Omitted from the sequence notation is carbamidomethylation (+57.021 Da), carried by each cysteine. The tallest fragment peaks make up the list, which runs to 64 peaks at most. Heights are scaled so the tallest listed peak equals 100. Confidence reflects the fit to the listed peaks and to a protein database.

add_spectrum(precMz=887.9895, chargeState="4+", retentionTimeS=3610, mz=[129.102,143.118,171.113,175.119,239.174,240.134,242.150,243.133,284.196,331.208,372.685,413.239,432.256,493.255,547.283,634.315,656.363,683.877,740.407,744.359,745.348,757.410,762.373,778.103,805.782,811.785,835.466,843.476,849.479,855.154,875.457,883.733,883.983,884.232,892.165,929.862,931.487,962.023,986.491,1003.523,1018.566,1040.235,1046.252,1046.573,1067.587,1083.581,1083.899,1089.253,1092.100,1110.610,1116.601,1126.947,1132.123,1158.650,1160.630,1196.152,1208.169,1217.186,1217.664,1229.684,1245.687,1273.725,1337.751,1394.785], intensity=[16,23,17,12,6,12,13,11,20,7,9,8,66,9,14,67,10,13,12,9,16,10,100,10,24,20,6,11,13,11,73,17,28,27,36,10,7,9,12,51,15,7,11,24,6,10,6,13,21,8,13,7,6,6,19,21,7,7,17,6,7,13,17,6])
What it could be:
1) GLLEKDFQKVAHFIHRGIELTLQIQSDTGVR, confident
Modifications: none
Bond coverage: 22 of 30
Protein match: Serine hydroxymethyltransferase, cytosolic (SHMT1, P34896)
Residues the ladder does not order: G1-L2, K5-D6, F7-Q8, H15-E19, G29-V30
Annotated peaks: y1+ (175.119), y3+ (331.208), y4+ (432.256), y5+ (547.283), y6+ (634.315), y7+ (762.373), y8+ (875.457), y9+ (1003.523), y10+ (1116.601), y17++ (962.023), y18++ (1018.566), y19++ (1092.100), y20++ (1160.630), y21++ (1196.152), y22++ (1245.687), y28+++ (1089.253), y29+++ (1126.947), b2+ (171.113), b3+ (284.196), b4+ (413.239), b6+ (656.363), b8+ (931.487), b10+ (1158.650), b11+ (1229.684), b12++ (683.877), b13++ (757.410), b19+++ (740.407), b20+++ (778.103), b21+++ (811.785), b22++ (1273.725), b22+++ (849.479), b23++ (1337.751), b23+++ (892.165), b24+++ (929.862), y7-H2O+ (744.359), y7-NH3+ (745.348), y7-H2O++ (372.685), y9-NH3+ (986.491), y9-H2O++ (493.255), y19-NH3++ (1083.581), b21-H2O++ (1208.169), a2+ (143.118), precursor-NH3++++ (883.733), LQ internal (242.150), LE internal (243.133), precursor-NH3++++ iso1 (883.983), precursor-NH3++++ iso2 (884.232)

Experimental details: The sample material stems from Homo sapiens. Digestion of the proteins employed trypsin. Peptide fragmentation: HCD.